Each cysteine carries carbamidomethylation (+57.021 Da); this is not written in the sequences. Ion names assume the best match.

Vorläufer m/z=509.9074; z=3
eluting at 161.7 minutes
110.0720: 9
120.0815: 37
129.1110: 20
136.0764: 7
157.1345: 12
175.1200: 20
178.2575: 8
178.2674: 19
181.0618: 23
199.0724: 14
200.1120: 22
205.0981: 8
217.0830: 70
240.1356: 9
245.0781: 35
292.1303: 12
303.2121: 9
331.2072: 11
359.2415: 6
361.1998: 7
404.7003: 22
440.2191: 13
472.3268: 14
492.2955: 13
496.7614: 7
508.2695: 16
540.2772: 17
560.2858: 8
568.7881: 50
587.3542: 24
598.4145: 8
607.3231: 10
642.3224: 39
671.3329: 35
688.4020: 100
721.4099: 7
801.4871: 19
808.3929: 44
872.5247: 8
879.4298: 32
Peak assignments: y1+ at 175.12 | y2+ at 361.20 | y3+ at 508.27 | y4+ at 671.33 | y5+ at 808.39 | y5++ at 404.70 | y6+ at 879.43 | y6++ at 440.22 | y7++ at 496.76 | y8++ at 540.28 | y9++ at 568.79 | y10++ at 642.32 | b2+ at 245.08 | a2+ at 217.08 | int. FG at 205.10 | int. FGS at 292.13 | imm H at 110.07 | imm F at 120.08 | imm Y at 136.08
Potential peptides:
#1 DEFGSLAHYFWR, 0.99
PTMs: none
Elemental formula: C73H94N18O19
Intensity explained: 57%
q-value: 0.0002
From protein: DNA-3-methyladenine glycosylase I protein (tag, Q2KC10)
Measured neutral mass: 1526.700 Da
Residues the ladder does not order: D1-E2

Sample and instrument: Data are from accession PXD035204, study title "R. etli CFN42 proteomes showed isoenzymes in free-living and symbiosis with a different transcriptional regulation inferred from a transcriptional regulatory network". Species of origin: Rhizobium etli CFN 42. Cleavage enzyme: trypsin. Instrument used: LTQ. Fragmentation used: HCD.